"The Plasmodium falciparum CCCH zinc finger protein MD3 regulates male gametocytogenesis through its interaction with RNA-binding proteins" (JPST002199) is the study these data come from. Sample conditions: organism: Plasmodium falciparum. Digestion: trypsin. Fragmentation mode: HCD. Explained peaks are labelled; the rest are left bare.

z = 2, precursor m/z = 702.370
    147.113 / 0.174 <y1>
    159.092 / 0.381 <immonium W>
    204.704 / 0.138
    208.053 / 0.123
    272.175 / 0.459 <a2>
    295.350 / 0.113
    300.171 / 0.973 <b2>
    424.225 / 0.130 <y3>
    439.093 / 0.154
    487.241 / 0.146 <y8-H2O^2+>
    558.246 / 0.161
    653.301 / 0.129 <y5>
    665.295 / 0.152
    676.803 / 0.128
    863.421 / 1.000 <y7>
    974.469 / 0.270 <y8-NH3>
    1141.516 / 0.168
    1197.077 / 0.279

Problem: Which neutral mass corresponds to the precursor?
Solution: The calculation (m/z − 1.00728) × 2 returns 1402.725 Da.

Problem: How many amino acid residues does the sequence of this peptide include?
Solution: The peptide is 11 residues long.

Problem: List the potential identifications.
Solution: IWIQPLDNYNK - 99%